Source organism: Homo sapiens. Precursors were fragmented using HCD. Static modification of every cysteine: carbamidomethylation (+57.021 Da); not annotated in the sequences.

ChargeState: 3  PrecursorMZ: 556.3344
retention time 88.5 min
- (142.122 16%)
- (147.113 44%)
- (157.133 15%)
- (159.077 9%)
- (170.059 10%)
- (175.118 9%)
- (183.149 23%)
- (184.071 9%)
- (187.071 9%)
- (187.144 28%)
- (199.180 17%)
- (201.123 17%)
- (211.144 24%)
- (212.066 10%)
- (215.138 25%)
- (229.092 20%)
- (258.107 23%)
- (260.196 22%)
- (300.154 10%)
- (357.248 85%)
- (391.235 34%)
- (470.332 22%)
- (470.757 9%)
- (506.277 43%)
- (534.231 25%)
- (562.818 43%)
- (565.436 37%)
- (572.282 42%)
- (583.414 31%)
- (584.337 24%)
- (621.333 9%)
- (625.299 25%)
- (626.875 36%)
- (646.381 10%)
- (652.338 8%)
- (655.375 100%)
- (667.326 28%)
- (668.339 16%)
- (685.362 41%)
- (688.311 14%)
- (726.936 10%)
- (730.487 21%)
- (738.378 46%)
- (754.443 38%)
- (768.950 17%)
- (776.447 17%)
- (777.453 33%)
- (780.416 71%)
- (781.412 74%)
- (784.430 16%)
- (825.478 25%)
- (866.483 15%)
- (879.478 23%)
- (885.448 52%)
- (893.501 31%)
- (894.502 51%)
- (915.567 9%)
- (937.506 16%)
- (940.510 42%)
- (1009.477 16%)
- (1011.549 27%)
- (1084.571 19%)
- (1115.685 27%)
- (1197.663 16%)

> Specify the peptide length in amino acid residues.
15 residues long.

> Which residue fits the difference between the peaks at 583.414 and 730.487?
The gap equals 147.073 and corresponds to phenylalanine (F), which has a residue mass of 147.068.

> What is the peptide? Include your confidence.
ITSLHSLNAFLLPIK
Probability: 99%
Other possibilities: none found

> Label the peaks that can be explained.
- 357.248: y3
- 147.113: y1
- 626.875: y11^2
- 777.453: y14^2
- 583.414: y5
- 187.144: a2
- 1115.685: y10
- 215.138: b2
- 260.196: y2
- 470.332: y4
- 730.487: y6
- 1084.571: b10
- 768.950: y14-NH3^2
- 1197.663: b11
- 937.506: b9
- 866.483: b8
- 726.936: y13^2
- 915.567: y8
- 621.333: b6-H2O